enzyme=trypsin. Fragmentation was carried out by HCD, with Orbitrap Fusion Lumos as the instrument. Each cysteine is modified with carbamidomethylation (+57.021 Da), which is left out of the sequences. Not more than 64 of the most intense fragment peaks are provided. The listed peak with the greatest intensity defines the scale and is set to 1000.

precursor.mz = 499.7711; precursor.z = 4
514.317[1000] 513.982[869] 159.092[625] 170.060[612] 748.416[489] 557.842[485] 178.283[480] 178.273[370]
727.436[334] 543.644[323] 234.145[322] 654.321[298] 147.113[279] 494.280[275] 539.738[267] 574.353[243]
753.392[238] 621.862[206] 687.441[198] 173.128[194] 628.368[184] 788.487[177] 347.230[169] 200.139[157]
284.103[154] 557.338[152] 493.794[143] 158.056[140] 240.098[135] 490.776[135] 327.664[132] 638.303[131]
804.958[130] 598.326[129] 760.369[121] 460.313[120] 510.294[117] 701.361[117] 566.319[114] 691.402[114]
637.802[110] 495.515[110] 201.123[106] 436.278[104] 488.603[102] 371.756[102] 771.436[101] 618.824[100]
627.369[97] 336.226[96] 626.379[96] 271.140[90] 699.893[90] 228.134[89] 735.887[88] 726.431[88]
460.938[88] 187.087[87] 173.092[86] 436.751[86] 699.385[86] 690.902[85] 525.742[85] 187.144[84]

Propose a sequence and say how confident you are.
1. WNSLDEGRHLTLNLLSK	near certain

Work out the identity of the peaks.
{"y1": 147.113, "y2": 234.145, "y3": 347.230, "y4": 460.313, "y5": 574.353, "y6": 687.441, "y7": 788.487, "y11 2+": 626.379, "y12 2+": 690.902, "y12 3+": 460.938, "y13 2+": 748.416, "y14 2+": 804.958, "b2-NH3": 284.103, "b9-NH3 2+": 539.738, "b13-NH3 2+": 760.369, "precursor-NH3 4+": 495.515, "imm. W": 159.092, "y12 2+ isotope": 691.402}

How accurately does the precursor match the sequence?
Against the calculated m/z of 499.7707, the error is +0.8 ppm.